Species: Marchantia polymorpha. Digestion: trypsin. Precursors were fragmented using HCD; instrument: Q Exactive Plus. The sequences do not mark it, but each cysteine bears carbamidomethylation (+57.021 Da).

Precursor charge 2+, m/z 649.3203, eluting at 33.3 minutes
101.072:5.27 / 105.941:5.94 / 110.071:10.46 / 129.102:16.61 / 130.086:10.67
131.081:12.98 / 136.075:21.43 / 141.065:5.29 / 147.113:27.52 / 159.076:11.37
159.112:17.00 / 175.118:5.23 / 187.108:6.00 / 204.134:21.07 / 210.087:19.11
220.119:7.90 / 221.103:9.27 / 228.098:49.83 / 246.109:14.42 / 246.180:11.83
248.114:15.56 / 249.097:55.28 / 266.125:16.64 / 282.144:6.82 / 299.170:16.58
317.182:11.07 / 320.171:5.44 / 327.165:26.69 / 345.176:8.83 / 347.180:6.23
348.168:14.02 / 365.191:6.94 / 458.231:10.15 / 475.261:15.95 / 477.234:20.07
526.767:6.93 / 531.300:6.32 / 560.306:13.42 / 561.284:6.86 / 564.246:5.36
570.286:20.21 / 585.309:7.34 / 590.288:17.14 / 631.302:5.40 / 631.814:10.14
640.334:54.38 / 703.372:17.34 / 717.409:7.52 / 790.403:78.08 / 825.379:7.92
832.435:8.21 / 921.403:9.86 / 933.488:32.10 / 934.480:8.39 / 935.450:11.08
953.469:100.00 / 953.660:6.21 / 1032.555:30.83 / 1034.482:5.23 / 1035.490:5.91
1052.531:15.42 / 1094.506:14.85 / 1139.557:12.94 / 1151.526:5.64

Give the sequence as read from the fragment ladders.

The precursor appears at m/z 649.3203 with charge 2+; its neutral mass is 1296.626 Da.

y ladder (C-terminus first), start = water + proton (19.018):
y1 147.113: +128.095 = K
y2 204.134: +57.021 = G
y4 475.261: +271.127 = maybe D + R; order not shown
y5 590.288: +115.027 = D
y6 703.372: +113.084 = L/I
y7 790.403: +87.031 = S
y8 953.469: +163.066 = Y
y9 1052.531: +99.062 = V
y10 1139.557: +87.026 = S
From the last y ion to the intact peptide (MH+): 158.08 = maybe A + S, or G + T; order not shown

b fragments, read from the N-terminus, starting with one proton (1.007):
b2 159.076: +158.069 = maybe A + S, or G + T; order not shown
b3 246.109: +87.033 = S
b4 345.176: +99.067 = V
b ion 1094.506: +749.330 = an unresolved gap
b ion 1151.526: +57.020 = G
Last b ion to MH+ minus water: 128.10 = K

What the steps support is [158.069 Da]SVYSLD[271.127 Da]GK; they leave the rest open. Read L as L or I.

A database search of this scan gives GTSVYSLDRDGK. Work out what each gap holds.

GT weighs 158.069, for the gap of 158.069.
RD weighs 271.128, for the gap of 271.127.
The peptide's calculated mass is 1296.631 Da.

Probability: 0.99
Marked peaks: y1-H2O 129.102; y1-NH3 130.086; a2 131.081; imm. Y 136.075; b2-H2O 141.065; y1 147.113; b2 159.076; y2-NH3 187.108; y2 204.134; b3-H2O 228.098; b3 246.109; a4 317.182; b4-H2O 327.165; b4 345.176; y4-NH3 458.231; y4 475.261; y8²⁺ 477.234; y9²⁺ 526.767; y10-H2O²⁺ 561.284; y10²⁺ 570.286; y5 590.288; y6 703.372; y7 790.403; y8-H2O 935.450; y8 953.469; y9 1052.531; b10 1094.506; y10 1139.557; b11 1151.526
Likely co-fragmented peptide: QHVTDEGTALVK, 2+, precursor 649.34. Ions: y2 246.180; b2 266.125; b3 365.191; y7 717.409; y8 832.435; y9 933.488; y10 1032.555